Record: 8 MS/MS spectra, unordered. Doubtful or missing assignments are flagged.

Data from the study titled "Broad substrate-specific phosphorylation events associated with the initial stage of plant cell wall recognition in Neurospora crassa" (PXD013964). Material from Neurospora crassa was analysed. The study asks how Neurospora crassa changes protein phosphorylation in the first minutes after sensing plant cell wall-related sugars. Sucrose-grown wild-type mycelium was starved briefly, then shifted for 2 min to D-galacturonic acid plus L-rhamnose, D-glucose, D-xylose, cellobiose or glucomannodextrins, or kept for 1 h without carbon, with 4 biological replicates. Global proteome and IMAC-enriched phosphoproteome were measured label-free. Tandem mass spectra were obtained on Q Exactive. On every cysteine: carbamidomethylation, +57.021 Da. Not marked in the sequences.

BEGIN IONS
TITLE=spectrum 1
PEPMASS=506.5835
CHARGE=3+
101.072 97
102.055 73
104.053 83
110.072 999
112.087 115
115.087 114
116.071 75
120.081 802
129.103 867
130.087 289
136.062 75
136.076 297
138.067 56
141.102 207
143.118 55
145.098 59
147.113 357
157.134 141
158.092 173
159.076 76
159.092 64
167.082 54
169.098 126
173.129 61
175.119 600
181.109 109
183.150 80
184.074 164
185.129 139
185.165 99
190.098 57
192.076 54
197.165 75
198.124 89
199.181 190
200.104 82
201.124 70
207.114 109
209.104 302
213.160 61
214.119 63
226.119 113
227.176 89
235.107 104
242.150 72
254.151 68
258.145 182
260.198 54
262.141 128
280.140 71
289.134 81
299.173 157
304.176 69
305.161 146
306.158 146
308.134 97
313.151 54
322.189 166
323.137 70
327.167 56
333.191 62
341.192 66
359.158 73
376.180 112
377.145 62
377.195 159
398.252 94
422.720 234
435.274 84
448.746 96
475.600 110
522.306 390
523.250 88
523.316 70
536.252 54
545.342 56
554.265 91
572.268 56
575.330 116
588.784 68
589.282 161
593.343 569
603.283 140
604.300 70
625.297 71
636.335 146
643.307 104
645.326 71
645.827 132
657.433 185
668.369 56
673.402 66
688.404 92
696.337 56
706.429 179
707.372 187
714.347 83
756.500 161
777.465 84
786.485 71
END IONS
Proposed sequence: GSVTAS(ph)SAALASLFR
Estimated probability: 40%
Could also be: GSVTASS(ph)AALASLFR (confidence 25%); GSVT(ph)ASSAALASLFR (confidence 20%); GS(ph)VTASSAALASLFR (confidence 15%)
Annotated peaks, taking the likeliest candidate: 112.087 (R-NH3 immonium), 120.081 (F immonium), 158.092 (y1-NH3+), 175.119 (y1+), 226.119 (b3-H2O+), 304.176 (y2-H2O+), 305.161 (y2-NH3+), 322.189 (y2+), 327.167 (b4-H2O+), 435.274 (y3+), 522.306 (y4+), 523.316 (y4+ isotope), 572.268 (b7-H3PO4+), 575.330 (y5-H2O+), 593.343 (y5+), 643.307 (b8-H3PO4+), 706.429 (y6+), 714.347 (b9-H3PO4+), 777.465 (y7+)

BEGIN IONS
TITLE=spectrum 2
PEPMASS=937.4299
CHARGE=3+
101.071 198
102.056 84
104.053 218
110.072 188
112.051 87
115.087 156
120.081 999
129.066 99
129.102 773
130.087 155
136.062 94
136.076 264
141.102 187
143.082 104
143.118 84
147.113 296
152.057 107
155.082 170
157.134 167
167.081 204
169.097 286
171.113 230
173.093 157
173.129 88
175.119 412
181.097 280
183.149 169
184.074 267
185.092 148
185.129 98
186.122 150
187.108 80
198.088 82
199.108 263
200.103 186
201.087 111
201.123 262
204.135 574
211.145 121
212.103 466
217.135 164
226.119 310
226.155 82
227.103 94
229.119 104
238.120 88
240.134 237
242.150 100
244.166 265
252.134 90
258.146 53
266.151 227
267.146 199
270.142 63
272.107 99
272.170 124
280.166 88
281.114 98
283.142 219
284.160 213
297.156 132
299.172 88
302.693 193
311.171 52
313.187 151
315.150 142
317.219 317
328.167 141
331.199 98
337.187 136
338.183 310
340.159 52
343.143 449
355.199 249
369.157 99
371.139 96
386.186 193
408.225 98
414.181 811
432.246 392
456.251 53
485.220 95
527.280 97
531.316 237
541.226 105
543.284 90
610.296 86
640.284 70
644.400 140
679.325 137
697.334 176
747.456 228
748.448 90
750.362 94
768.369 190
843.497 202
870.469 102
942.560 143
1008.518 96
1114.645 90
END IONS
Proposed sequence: no confident match

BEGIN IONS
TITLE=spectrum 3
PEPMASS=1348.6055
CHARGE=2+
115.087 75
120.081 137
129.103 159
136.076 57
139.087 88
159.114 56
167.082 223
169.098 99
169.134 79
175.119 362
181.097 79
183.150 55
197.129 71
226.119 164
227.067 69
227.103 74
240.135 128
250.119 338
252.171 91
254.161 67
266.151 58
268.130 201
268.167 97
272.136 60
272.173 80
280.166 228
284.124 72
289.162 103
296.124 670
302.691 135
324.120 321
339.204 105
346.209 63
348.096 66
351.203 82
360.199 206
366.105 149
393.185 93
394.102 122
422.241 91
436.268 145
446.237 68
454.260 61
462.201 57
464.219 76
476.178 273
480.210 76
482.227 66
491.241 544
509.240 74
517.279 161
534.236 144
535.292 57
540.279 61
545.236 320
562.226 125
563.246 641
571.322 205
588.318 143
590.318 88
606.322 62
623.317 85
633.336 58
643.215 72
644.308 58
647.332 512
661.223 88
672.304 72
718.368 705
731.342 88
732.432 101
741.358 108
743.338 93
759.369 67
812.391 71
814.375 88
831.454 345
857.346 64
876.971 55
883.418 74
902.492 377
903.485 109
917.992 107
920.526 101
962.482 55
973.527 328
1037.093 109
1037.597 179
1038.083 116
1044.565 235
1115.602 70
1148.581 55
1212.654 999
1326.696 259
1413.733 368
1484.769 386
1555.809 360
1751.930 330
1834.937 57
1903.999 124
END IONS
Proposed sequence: SVPS(ph)EPST(ph)PVAASNPAAAAIAGVMANR
Estimated probability: 45%
Could also be: SVPSEPS(ph)T(ph)PVAASNPAAAAIAGVMANR (confidence 25%); S(ph)VPSEPST(ph)PVAASNPAAAAIAGVMANR (confidence 20%)
Annotated peaks, taking the likeliest candidate: 159.114 (a2+), 169.098 (b2-H2O+), 169.134 (int(VP-CO)), 175.119 (y1+), 197.129 (int(VP)), 227.103 (int(EP)), 240.135 (int(PAA)), 266.151 (b3-H2O+), 268.167 (int(PVA)), 272.136 (y2-NH3+), 289.162 (y2+), 339.204 (int(PVAA)), 348.096 (int(PST(ph)-H2O)), 360.199 (y3+), 366.105 (int(PST(ph))), 394.102 (int(PS(ph)E)), 482.227 (b5-H3PO4+), 491.241 (y4+), 540.279 (int(PVAASN)), 562.226 (int(PST(ph)PV)), 647.332 (y6+), 718.368 (y7+), 831.454 (y8+), 902.492 (y9+), 903.485 (y9+ isotope), 917.992 (y20-H3PO4++), 973.527 (y10+), 1044.565 (y11+), 1115.602 (y12+), 1212.654 (y13+), 1326.696 (y14+), 1413.733 (y15+), 1484.769 (y16+), 1555.809 (y17+), 1751.930 (y19+)

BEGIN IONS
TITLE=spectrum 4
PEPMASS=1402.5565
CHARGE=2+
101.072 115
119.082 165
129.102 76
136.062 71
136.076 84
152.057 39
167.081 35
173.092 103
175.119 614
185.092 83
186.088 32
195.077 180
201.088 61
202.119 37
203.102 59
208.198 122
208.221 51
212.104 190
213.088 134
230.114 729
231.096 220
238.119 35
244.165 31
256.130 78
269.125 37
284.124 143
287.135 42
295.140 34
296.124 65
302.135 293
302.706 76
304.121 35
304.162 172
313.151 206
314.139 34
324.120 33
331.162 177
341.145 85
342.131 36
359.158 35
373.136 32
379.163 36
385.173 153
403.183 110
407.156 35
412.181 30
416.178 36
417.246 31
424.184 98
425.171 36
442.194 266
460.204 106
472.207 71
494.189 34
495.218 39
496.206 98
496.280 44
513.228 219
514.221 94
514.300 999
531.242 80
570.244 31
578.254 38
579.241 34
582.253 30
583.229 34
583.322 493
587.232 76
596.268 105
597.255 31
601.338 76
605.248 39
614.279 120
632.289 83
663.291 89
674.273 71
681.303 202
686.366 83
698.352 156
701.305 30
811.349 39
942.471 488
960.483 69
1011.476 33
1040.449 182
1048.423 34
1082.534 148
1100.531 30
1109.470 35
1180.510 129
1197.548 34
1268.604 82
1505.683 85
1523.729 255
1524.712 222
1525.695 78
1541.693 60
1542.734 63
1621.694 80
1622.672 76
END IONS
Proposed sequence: no confident match

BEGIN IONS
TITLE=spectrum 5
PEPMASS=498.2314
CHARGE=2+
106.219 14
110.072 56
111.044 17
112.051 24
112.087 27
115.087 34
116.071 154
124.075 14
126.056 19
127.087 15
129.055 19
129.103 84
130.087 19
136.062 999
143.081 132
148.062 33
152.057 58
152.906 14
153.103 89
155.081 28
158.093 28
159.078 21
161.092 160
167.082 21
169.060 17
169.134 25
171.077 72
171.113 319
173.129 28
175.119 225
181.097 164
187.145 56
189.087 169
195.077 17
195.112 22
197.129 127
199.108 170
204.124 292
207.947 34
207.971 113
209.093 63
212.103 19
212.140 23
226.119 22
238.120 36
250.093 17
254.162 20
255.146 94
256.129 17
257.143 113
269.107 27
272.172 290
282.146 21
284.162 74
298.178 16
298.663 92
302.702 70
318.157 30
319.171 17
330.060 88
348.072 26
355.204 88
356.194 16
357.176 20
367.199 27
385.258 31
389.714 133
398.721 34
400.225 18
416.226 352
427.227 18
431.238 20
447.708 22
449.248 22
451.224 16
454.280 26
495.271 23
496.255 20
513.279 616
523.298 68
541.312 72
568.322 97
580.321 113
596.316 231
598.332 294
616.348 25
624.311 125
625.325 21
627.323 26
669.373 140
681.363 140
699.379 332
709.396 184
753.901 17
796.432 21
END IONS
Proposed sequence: TPTGS(ph)SLPR
Estimated probability: 60%
Could also be: TPTGSS(ph)LPR (confidence 35%)
Annotated peaks, taking the likeliest candidate: 112.087 (R-NH3 immonium), 158.093 (y1-NH3+), 171.113 (a2+), 175.119 (y1+), 181.097 (b2-H2O+), 199.108 (b2+), 238.120 (int(PTG-H2O)), 254.162 (y2-H2O+), 255.146 (y2-NH3+), 256.129 (int(PTG)), 272.172 (y2+), 282.146 (b3-H2O+), 298.178 (int(SLP)), 357.176 (b4+), 385.258 (y3+), 398.721 (y8-H3PO4++), 447.708 (y8++), 449.248 (parent-H3PO4++), 454.280 (y4-H2O+), 541.312 (y5-H3PO4+), 598.332 (y6-H3PO4+), 699.379 (y7-H3PO4+), 796.432 (y8-H3PO4+)

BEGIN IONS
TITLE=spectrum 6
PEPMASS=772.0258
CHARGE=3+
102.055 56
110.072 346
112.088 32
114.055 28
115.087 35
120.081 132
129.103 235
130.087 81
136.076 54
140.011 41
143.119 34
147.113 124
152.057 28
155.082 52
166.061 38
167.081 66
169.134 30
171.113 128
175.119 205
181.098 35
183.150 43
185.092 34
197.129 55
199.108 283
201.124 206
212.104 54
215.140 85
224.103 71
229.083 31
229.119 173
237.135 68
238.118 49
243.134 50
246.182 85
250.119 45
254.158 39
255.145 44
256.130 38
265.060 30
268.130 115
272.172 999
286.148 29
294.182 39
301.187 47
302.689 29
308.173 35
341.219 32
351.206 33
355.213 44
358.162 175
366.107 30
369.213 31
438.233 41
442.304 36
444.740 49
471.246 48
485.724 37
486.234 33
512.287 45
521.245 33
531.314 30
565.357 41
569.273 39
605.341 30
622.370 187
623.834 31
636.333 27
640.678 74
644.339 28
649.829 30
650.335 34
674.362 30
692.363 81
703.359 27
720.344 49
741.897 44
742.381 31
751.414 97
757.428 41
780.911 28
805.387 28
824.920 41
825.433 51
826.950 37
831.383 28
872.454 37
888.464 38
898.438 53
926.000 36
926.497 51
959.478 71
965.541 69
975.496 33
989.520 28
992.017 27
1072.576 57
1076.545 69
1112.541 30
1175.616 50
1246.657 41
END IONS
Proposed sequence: TPS(ph)PTGIVHAVSTHEGPIT(ph)PR
Estimated probability: 95%
Could also be: nothing close
Mods: phosphorylation on S3 and phosphorylation on T19
Mass error: -0.0 ppm
Order taken from the database: T1-P2, P4-H9, V11-E15, G16-T19
Annotated peaks: 102.055 (E immonium), 110.072 (H immonium), 112.088 (R-NH3 immonium), 155.082 (int(GP)), 171.113 (a2+), 175.119 (y1+), 181.098 (b2-H2O+), 199.108 (b2+), 237.135 (int(VH)), 238.118 (int(PTG-H2O)), 254.158 (y2-H2O+), 255.145 (y2-NH3+), 256.130 (int(PTG)), 265.060 (int(PS(ph))), 268.130 (b3-H3PO4+), 272.172 (y2+), 308.173 (int(VHA)), 355.213 (y3-H3PO4+), 366.107 (b3+), 369.213 (int(PTGI)), 444.740 (y8-H3PO4++), 485.724 (b9++), 486.234 (b9++ isotope), 521.245 (b10++), 605.341 (int(PTGIVH)), 622.370 (y6-H3PO4+), 623.834 (y12-H3PO4++), 636.333 (b7-H3PO4+), 650.335 (y18+++), 692.363 (y13-H3PO4++), 720.344 (y6+), 741.897 (y14-H3PO4++), 751.414 (y7-H3PO4+), 826.950 (y16-H3PO4++), 831.383 (y7-H2O+), 888.464 (y8-H3PO4+), 926.000 (y18-H3PO4++), 926.497 (y18-H3PO4++ isotope), 989.520 (y9-H3PO4+), 1076.545 (y10-H3PO4+), 1175.616 (y11-H3PO4+), 1246.657 (y12-H3PO4+)

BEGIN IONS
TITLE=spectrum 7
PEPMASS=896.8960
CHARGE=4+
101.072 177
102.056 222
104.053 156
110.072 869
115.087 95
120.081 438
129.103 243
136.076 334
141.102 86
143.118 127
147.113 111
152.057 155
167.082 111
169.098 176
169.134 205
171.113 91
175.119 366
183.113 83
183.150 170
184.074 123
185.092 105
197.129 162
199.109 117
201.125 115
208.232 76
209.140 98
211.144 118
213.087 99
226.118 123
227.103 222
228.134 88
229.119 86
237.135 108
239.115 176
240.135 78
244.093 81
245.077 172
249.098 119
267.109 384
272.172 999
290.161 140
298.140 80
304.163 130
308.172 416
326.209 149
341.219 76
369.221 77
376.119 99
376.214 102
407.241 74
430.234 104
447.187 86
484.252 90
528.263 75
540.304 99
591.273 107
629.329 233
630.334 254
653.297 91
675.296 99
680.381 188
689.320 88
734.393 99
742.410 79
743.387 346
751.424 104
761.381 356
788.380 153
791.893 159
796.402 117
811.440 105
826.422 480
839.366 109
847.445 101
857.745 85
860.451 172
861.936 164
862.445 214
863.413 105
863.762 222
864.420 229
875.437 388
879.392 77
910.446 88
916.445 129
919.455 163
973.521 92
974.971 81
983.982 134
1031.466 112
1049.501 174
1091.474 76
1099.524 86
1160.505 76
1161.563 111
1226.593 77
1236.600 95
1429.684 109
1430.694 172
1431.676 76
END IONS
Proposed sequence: IPAYDEVQDEEVMEDAPS(ph)PEGSHNLPPERPR at M+1
Estimated probability: 98%
Could also be: nothing close
Mods: phosphorylation on S18
Order taken from the database: I1-P2, A3-E6, E11-S18, P19-E20, G21-L25, P26-R29
Annotated peaks: 101.072 (Q immonium), 102.056 (E immonium), 104.053 (M immonium), 110.072 (H immonium), 136.076 (Y immonium), 175.119 (y1+), 183.150 (a2+), 211.144 (b2+), 272.172 (y2+), 376.119 (int(MED)), 376.214 (y6++), 447.187 (int(PAYD)), 630.334 (y11++), 675.296 (int(PAYDEV)), 689.320 (b6+), 734.393 (y6-NH3+), 743.387 (y13++), 751.424 (y6+), 788.380 (b7+), 826.422 (y15-H3PO4++), 861.936 (y16-H3PO4++), 862.445 (y16-H3PO4++ isotope), 916.445 (b8+), 919.455 (y17-H3PO4++), 983.982 (y18-H3PO4++), 1031.466 (b9+), 1049.501 (y19-H3PO4++), 1160.505 (b10+)

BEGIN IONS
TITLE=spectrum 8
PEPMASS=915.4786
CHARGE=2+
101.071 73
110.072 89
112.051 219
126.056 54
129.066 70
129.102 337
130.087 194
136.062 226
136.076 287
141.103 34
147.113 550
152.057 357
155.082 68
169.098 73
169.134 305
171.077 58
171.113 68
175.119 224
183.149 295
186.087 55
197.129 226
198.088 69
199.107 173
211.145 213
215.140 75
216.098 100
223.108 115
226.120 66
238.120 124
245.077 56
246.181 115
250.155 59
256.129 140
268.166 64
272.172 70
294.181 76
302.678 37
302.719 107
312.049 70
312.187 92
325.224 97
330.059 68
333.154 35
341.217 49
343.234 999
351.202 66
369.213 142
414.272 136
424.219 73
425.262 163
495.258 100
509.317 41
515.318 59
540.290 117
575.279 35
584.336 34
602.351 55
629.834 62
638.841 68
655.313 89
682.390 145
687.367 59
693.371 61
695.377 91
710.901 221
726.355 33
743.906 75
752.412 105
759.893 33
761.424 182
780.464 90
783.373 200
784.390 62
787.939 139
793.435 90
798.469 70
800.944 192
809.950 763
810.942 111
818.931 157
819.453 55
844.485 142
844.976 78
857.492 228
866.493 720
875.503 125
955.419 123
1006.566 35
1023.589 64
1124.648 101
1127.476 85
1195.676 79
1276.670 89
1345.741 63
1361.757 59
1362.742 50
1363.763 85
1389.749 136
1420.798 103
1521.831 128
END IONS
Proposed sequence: IPTGPAATS(ph)RPVSTAPVK
Estimated probability: 80%
Could also be: IPTGPAAT(ph)SRPVSTAPVK (confidence 15%); IPTGPAATSRPVS(ph)TAPVK (confidence 5%)
Annotated peaks, taking the likeliest candidate: 129.102 (y1-H2O+), 130.087 (y1-NH3+), 141.103 (int(PA-CO)), 147.113 (y1+), 155.082 (int(GP)), 169.098 (int(PA)), 169.134 (int(PV-CO)), 171.113 (int(PT-CO)), 183.149 (a2+), 197.129 (int(PV)), 199.107 (int(PT)), 211.145 (b2+), 226.120 (int(GPA)), 238.120 (int(PTG-H2O)), 246.181 (y2+), 256.129 (int(PTG)), 268.166 (int(APV)), 294.181 (b3-H2O+), 325.224 (y3-H2O+), 341.217 (a4+), 343.234 (y3+), 351.202 (b4-H2O+), 369.213 (b4+), 414.272 (y4+), 424.219 (int(PTGPA)), 495.258 (int(PTGPAA)), 515.318 (y5+), 584.336 (y6-H2O+), 602.351 (y6+), 682.390 (y14-H3PO4++), 695.377 (b15-H3PO4++), 710.901 (y15-H3PO4++), 743.906 (b16-H3PO4++), 759.893 (y15++), 761.424 (y16-H3PO4++), 780.464 (y8-H2O+), 793.435 (b17-H3PO4++), 798.469 (y8+), 809.950 (y17-H3PO4++), 866.493 (parent-H3PO4++), 1023.589 (y10-H3PO4+), 1124.648 (y11-H3PO4+), 1195.676 (y12-H3PO4+), 1363.763 (y14-H3PO4+), 1389.749 (b15-H3PO4+), 1420.798 (y15-H3PO4+), 1521.831 (y16-H3PO4+)